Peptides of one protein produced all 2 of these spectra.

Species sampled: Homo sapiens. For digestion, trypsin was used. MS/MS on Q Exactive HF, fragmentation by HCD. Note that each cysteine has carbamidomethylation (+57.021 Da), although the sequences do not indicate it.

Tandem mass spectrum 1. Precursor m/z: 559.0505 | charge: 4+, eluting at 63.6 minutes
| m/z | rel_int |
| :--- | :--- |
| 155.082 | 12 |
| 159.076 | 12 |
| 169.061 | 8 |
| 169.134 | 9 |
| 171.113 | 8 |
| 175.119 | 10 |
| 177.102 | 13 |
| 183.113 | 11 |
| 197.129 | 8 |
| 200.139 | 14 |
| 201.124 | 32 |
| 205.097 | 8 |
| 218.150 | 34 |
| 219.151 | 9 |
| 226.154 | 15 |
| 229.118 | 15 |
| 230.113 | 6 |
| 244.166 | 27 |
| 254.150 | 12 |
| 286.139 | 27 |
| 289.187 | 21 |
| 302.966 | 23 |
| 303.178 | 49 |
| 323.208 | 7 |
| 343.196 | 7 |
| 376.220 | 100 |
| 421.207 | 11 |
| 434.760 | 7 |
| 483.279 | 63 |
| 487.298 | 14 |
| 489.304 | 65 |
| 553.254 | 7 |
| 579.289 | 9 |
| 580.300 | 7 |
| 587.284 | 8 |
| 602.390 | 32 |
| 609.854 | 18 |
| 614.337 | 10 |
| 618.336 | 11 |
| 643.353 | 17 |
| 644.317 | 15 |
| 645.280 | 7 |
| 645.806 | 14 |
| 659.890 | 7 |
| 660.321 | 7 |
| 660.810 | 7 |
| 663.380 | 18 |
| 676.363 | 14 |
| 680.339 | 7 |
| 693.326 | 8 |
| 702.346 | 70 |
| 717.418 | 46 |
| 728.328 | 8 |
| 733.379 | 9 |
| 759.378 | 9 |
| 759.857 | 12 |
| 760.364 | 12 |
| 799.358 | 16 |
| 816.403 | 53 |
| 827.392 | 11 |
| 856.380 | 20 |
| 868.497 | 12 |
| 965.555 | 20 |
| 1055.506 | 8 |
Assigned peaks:
  159.076 internal SA
  171.113 b2
  200.139 y2-H2O
  201.124 y2-NH3
  218.150 y2
  229.118 internal DI
  230.113 internal SAA
  286.139 b3
  289.187 y3
  343.196 internal LSAA
  376.220 y4
  489.304 y5
  602.390 y6
  676.363 b6
  702.346 b12²⁺
  717.418 y7
  816.403 b14²⁺
What it could be:
1) IGDYKVKYGYTDIDLLSAAK | very high

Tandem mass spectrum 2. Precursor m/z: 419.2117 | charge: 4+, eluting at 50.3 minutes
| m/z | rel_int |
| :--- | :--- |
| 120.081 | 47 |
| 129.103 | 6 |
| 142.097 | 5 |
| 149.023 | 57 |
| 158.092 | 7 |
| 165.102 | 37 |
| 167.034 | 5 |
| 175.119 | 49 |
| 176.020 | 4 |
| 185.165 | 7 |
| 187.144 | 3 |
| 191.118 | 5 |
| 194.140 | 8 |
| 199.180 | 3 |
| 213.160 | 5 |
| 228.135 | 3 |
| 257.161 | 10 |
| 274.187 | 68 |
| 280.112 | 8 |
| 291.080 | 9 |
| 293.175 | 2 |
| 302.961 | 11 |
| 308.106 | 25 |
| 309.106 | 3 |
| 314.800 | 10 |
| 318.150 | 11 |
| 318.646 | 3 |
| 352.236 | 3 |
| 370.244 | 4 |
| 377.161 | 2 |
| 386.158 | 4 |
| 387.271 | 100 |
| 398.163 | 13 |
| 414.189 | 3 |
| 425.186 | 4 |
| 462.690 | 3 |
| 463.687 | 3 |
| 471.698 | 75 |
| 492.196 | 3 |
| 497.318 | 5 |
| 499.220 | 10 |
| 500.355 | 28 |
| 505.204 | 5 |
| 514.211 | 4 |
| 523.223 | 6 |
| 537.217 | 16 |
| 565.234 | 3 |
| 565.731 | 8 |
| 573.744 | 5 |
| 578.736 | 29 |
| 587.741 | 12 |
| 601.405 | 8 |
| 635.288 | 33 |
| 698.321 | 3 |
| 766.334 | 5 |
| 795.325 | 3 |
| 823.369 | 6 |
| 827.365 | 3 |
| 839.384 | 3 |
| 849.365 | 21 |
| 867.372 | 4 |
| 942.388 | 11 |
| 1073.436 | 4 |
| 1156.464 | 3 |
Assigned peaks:
  120.081 immonium F
  158.092 y1-NH3
  175.119 y1
  185.165 internal LV-CO
  194.140 y3²⁺
  213.160 internal LV
  257.161 y2-NH3
  274.187 y2
  280.112 a2
  308.106 b2
  314.800 b7³⁺
  370.244 y3-NH3
  377.161 a3
  387.271 y3
  414.189 b6²⁺
  462.690 b7-H2O²⁺
  471.698 b7²⁺
  500.355 y4
  537.217 b8²⁺
  578.736 b9-H2O²⁺
  587.741 b9²⁺
  601.405 y5
  635.288 internal PRHED
  698.321 b5
  766.334 internal PRHEDM
  827.365 b6
  942.388 b7
  1073.436 b8
  1156.464 b9-H2O
What it could be:
1) FCPRHEDMTLLVR | very high

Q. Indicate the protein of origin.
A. TGF-beta-activated kinase 1 and MAP3K7-binding protein 1 (TAB1, Q15750).

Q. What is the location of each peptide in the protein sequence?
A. IGDYKVKYGYTDIDLLSAAK (243-262), FCPRHEDMTLLVR (351-363).

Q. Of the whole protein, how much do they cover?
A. 33 of 504 residues; coverage 7%.